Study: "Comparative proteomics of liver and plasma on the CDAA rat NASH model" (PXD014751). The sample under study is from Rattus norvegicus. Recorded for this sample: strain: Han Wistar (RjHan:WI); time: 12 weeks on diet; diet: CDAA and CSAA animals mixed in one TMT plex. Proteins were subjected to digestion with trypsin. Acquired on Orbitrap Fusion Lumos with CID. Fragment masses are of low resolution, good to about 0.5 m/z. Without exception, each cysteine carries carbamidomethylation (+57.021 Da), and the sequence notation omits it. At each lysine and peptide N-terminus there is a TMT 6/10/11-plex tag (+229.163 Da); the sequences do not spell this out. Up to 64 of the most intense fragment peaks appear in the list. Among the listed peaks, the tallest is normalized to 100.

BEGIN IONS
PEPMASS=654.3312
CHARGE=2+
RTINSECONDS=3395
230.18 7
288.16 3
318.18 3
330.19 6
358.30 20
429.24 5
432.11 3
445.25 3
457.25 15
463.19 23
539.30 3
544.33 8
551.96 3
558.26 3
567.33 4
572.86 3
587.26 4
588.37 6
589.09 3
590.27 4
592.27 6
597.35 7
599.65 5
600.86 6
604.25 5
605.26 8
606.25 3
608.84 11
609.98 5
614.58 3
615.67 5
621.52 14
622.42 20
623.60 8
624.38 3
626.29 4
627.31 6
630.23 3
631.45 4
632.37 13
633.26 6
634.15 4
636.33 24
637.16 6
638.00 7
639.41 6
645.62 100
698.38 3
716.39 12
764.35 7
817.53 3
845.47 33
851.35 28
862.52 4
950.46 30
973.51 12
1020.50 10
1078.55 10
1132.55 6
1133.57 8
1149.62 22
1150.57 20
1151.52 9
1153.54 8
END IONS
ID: QVSTAEQCR [99%]
PTMs: only the fixed ones
Elemental formula: C49[13C]4H91N16[15N]O19S
Calculated monoisotopic mass: 1306.6502 Da
Bond coverage: 7 of 8
From protein: Similar to CG31653-PA, isoform CRA_a (Bltp3b, A6IFS5)
Measured neutral mass: 1306.648 Da
Specificity: one end was not made by the enzyme
Labelled peaks: y2-NH3 at 318.18; a1 at 330.19; b1 at 358.30; a2 at 429.24; y3-H2O at 445.25; b2 at 457.25; y3 at 463.19; b3 at 544.33; y4 at 592.27; b4-H2O at 627.31; precursor-H2O^2+ at 645.62; b5-H2O at 698.38; b5 at 716.39; y6 at 764.35; b6 at 845.47; y7 at 851.35; y8 at 950.46; b7 at 973.51; b8 at 1133.57